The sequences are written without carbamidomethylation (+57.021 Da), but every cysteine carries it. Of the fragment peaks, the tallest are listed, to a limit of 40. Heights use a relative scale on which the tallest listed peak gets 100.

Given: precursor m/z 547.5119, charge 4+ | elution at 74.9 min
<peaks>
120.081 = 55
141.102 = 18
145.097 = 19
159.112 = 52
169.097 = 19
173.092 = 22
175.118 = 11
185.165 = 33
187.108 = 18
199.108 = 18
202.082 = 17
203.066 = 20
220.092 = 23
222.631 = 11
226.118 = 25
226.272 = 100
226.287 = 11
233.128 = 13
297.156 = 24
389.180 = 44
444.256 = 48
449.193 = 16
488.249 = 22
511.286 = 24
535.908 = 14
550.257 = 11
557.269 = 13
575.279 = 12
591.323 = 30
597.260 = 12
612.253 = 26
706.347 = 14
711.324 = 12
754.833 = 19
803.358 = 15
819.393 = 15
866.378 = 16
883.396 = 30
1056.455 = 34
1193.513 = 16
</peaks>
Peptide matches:
- TALPAGAPESVHW(kyn)CDFPATR (prob. 90%)
Formula: C96H143N27O30S | Calculated monoisotopic mass: 2186.0215 Da | Intensity explained: 44% | Backbone bonds with an ion: 11 of 19 | Species: Chlamydomonas reinhardtii | Precursor neutral mass: 2186.018 Da | Stretches of unproven order: T1-A2, L3-G6, E9-V11, P17-T19
Interpreted peaks:
<peaks>
120.081 = 55 imm F
141.102 = 18 unassigned
145.097 = 19 a2
159.112 = 52 unassigned
169.097 = 19 unassigned
173.092 = 22 b2
175.118 = 11 y1
185.165 = 33 unassigned
187.108 = 18 unassigned
199.108 = 18 unassigned
202.082 = 17 unassigned
203.066 = 20 unassigned
220.092 = 23 unassigned
222.631 = 11 y4++
226.118 = 25 internal-PAG
226.272 = 100 unassigned
226.287 = 11 unassigned
233.128 = 13 unassigned
297.156 = 24 internal-PAGA
389.180 = 44 unassigned
444.256 = 48 y4
449.193 = 16 unassigned
488.249 = 22 unassigned
511.286 = 24 b6
535.908 = 14 y13+++
550.257 = 11 internal-PESVH
557.269 = 13 unassigned
575.279 = 12 unassigned
591.323 = 30 y5
597.260 = 12 y9++
612.253 = 26 unassigned
706.347 = 14 y6
711.324 = 12 unassigned
754.833 = 19 y12++
803.358 = 15 y13++
819.393 = 15 unassigned
866.378 = 16 y7
883.396 = 30 unassigned
1056.455 = 34 y8
1193.513 = 16 y9
</peaks>

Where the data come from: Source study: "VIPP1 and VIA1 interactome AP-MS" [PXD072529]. Organisms in this study: Synechocystis sp. PCC 6803 and Chlamydomonas reinhardtii. Experimental condition: extract: co-immunoprecipitation eluate, in-gel trypsin digest. The digesting enzyme was trypsin. Fragmentation by HCD.